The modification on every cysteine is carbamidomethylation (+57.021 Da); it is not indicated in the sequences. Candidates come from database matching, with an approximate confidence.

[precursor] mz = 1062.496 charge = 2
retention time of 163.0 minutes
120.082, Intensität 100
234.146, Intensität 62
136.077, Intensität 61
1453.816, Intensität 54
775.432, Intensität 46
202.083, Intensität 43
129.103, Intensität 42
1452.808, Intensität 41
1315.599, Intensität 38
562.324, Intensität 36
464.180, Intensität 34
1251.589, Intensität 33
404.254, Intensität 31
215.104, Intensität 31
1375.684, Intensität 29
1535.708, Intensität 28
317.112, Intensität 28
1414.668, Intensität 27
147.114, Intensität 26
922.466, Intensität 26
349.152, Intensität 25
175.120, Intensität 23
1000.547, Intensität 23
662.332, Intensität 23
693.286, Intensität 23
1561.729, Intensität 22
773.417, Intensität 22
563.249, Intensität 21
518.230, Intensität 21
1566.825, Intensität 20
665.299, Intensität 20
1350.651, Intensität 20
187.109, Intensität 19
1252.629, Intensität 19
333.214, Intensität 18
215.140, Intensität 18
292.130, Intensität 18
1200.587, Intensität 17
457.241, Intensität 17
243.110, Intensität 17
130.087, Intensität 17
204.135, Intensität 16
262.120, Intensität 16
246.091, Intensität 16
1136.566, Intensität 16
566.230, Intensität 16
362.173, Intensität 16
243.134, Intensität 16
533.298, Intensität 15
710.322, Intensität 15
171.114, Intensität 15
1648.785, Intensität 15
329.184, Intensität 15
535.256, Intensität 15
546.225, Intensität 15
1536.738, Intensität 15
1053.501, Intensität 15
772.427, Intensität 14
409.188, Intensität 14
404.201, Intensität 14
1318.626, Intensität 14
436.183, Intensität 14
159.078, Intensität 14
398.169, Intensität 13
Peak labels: {"147.114": "y1", "234.146": "y2", "333.214": "y3", "404.254": "y4", "562.324": "y6", "775.432": "y9", "922.466": "y10", "1053.501": "y11", "1200.587": "y12", "1315.599": "y13", "1414.668": "y14", "1561.729": "y15", "215.104": "b2", "563.249": "b5", "710.322": "b6", "129.103": "y1-H2O", "130.087": "y1-NH3", "398.169": "b4-H2O", "546.225": "b5-NH3", "693.286": "b6-NH3", "187.109": "a2", "535.256": "a5", "317.112": "int(DSN)", "329.184": "int(VSAA)", "349.152": "int(SNF)", "362.173": "int(FVD)", "409.188": "int(NFF)", "464.180": "int(DSNF)", "120.082": "imm F"}
Best match: VDSNFFVDFMM(ox)GGVSAAVSK (0.95)
Elemental formula: C94H142N22O30S2
Calculated mass: 2122.9704 Da
Matched intensity: 51%
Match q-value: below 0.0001
Protein: ADP/ATP translocase (PET9, Q5A516)
Location: 2-21
Species: Candida albicans
Precursor neutral mass: 2122.977 Da

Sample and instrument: Sample source (organism): Candida albicans. The sample: material: isolated mitochondria; extract: FASP trypsin digest. Peptides were generated by digestion with trypsin. The instrument was LTQ Orbitrap Elite, and the fragmentation method was HCD.